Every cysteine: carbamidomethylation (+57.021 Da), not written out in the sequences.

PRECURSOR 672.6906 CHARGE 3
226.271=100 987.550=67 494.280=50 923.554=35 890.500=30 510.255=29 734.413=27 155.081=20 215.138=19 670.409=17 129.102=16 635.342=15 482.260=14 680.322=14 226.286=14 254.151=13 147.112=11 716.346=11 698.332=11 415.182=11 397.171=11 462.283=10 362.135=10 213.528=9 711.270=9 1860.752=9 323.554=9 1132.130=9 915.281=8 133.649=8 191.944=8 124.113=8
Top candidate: ELGDISTLAEPGVVDM(ox)LIK
Confidence: high
Runners-up: -
Elemental formula: C88H150N20O31S; Calculated monoisotopic mass: 2015.0497 Da; Precursor error: +0.2 ppm; Cleavages seen: 7 of 18; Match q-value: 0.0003; Order not shown by the fragments: E1-D4, I5-T7, L8-E10, G12-V13, D15-I18
Interpreted peaks:
226.271=100(n/a) 987.550=67(y9) 494.280=50(y9 2+) 923.554=35(y9-CH4SO) 890.500=30(y8) 510.255=29(b5-H2O) 734.413=27(y6) 155.081=20(internal PG) 215.138=19(a2) 670.409=17(y6-CH4SO) 129.102=16(y1-H2O) 635.342=15(y5) 482.260=14(n/a) 680.322=14(n/a) 226.286=14(n/a) 254.151=13(internal PGV) 147.112=11(y1) 716.346=11(b7) 698.332=11(b7-H2O) 415.182=11(b4) 397.171=11(b4-H2O) 462.283=10(y9-CH4SO 2+) 362.135=10(internal VDM(ox)) 213.528=9(n/a) 711.270=9(n/a) 1860.752=9(n/a) 323.554=9(n/a) 1132.130=9(n/a) 915.281=8(n/a) 133.649=8(n/a) 191.944=8(n/a) 124.113=8(n/a)

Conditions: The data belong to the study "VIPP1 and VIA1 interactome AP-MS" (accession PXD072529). Species listed for the study: Synechocystis sp. PCC 6803 and Chlamydomonas reinhardtii. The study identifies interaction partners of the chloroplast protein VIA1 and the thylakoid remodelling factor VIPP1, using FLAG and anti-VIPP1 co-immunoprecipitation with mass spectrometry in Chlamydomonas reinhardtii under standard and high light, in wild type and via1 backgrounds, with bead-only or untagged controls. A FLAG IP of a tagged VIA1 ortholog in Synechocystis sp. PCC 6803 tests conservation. The sample: extract: co-immunoprecipitation eluate, in-gel trypsin digest. The peptides come from proteins digested with trypsin. Tandem mass spectra were obtained by HCD.